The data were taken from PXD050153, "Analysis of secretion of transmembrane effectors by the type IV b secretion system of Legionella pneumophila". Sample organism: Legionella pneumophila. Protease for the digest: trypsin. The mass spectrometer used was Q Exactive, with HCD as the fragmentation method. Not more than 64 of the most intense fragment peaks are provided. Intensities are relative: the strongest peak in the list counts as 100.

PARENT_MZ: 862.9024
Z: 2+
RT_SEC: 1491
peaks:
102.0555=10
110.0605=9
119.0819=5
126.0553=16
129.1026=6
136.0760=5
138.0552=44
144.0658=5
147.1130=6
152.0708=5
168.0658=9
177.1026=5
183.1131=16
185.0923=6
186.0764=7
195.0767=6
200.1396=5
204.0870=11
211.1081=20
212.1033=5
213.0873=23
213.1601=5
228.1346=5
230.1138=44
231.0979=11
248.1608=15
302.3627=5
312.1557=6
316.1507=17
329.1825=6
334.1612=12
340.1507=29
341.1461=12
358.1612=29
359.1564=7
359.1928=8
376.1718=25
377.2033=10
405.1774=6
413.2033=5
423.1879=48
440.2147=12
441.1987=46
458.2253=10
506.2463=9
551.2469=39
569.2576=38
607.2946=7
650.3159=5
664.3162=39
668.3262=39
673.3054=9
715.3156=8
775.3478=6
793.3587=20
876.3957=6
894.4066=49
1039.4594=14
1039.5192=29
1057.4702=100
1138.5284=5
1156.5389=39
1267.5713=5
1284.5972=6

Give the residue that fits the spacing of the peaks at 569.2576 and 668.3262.
With a residue mass of 99.0684, valine (V) matches the gap of 99.0686.

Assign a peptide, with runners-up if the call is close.
1. [Gln->pyro-Glu]-QVETQVYTEGTEETK (confidence 99%)

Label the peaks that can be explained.
147.11: y1 +K, 248.16: y2 +T, 377.20: y3 +E, 506.25: y4 +E, 607.29: y5 +T, 664.32: y6 +G, 793.36: y7 +E, 894.41: y8 +T, 1057.47: y9 +Y, 1156.54: y10 +V, 1284.60: y11 +Q, 211.11: b2 +[Gln->pyro-Glu]-QV, 340.15: b3 +E, 441.20: b4 +T, 569.26: b5 +Q, 668.33: b6 +V, 129.10: y1-H2O, 359.19: y3-H2O, 775.35: y7-H2O, 876.40: y8-H2O, 1039.46: y9-H2O, 1138.53: y10-H2O, 1267.57: y11-NH3, 423.19: b4-H2O, 551.25: b5-H2O, 650.32: b6-H2O, 183.11: a2, 312.16: a3, 413.20: a4, 200.14: internal-QV-CO, 212.10: internal-TQ-H2O, 213.09: internal-ET-H2O, 228.13: internal-QV, 230.11: internal-TQ, 231.10: internal-ET, 329.18: internal-TQV, 341.15: internal-ETQ-H2O, 359.16: internal-ETQ, 458.23: internal-VETQ, 102.06: imm. E, 136.08: imm. Y

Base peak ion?
The annotation at m/z 1057.4702 is y9, which stands for the last 9 residues (YTEGTEETK), charge 1+.

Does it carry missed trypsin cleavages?
Missed sites: 0.

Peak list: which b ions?
b2, b3, b4, b5 and b6.

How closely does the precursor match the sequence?
The computed m/z is 862.8967; the error is therefore +6.6 ppm.